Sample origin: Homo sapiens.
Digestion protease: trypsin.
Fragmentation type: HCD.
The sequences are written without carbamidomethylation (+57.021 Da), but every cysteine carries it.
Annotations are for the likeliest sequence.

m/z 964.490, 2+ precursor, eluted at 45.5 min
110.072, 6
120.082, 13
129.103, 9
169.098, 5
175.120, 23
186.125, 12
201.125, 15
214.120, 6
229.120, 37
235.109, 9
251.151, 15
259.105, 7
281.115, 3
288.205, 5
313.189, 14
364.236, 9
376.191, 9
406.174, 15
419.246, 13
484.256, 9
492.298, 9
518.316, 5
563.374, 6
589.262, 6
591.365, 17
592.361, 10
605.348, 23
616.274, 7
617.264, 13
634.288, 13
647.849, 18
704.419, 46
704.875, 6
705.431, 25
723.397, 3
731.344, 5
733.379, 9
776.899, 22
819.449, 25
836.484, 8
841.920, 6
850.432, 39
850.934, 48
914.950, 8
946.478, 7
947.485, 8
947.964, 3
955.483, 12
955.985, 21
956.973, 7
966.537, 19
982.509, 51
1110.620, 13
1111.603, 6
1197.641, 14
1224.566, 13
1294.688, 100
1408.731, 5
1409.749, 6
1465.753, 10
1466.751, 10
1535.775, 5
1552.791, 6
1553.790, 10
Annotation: {"175.120": "y1 +R", "288.205": "y2 +L", "419.246": "y3 +M", "518.316": "y4 +V", "605.348": "y5 +S", "704.419": "y6 +V", "819.449": "y7 +D", "982.509": "y8 +Y", "1110.620": "y9 +K", "1197.641": "y10 +S", "1294.688": "y11 +P", "647.849": "y11++", "1408.731": "y12 +N", "704.875": "y12++", "1465.753": "y13 +G", "733.379": "y13++", "1552.791": "y14 +S", "776.899": "y14++", "850.432": "y15++ +F", "914.950": "y16++ +E", "229.120": "b2 +VE", "376.191": "b3 +F", "634.288": "b6 +SGN", "731.344": "b7 +P", "946.478": "b9 +SK", "1224.566": "b11 +YD", "1535.775": "y14-NH3", "841.920": "y15-NH3++", "616.274": "b6-H2O", "617.264": "b6-NH3", "201.125": "a2", "955.483": "prec-H2O++", "955.985": "prec-NH3++", "235.109": "int. FS", "259.105": "int. SGN", "313.189": "int. PSK", "406.174": "int. FSGN", "120.082": "Imm-F", "850.934": "y15++ 13C", "947.485": "b9 13C", "1466.751": "y13 13C", "1553.790": "y14 13C"}
Interpretation: VEFSGNPSKYDVSVMLR (very high, 99%)
Formula: C85H134N22O27S | Calculated monoisotopic mass: 1926.9509 Da